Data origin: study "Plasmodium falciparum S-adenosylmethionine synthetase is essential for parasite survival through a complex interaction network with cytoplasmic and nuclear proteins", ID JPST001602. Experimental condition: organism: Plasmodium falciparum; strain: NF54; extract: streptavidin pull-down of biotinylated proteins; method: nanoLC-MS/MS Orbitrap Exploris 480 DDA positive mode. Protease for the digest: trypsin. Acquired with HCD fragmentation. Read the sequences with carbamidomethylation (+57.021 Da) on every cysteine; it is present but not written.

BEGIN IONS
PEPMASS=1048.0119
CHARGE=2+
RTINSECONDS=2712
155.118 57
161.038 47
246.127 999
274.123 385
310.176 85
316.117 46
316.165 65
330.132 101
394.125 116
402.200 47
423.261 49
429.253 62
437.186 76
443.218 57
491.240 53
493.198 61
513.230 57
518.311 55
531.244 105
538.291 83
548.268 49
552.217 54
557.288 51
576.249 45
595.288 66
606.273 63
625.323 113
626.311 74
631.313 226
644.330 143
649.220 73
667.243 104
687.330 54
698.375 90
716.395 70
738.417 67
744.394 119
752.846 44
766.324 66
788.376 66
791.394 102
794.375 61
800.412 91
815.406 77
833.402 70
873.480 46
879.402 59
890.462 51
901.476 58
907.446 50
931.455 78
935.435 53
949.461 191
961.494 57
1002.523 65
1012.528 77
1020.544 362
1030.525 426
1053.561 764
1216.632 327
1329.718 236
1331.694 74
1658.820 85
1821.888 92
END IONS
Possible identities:
* CIYDDVLYPAFLSDIYK, 99%
Elemental formula: C99H143N19O29S
Calculated mass: 2094.0020 Da
Intensity explained: 57%
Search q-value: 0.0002
Peak assignments: {"246.13": "a2", "274.12": "b2", "310.18": "y2", "316.17": "internal PAF", "330.13": "internal DDV", "394.13": "internal YDD", "423.26": "y3", "429.25": "internal PAFL", "437.19": "b3", "443.22": "internal DDVL", "493.20": "internal YDDV", "538.29": "y4", "552.22": "b4", "625.32": "y5", "631.31": "internal PAFLSD", "649.22": "b5-H2O", "667.24": "b5", "738.42": "y6", "766.32": "b6", "879.40": "b7", "1053.56": "y9", "1216.63": "y10", "1329.72": "y11", "1658.82": "y14", "1821.89": "y15"}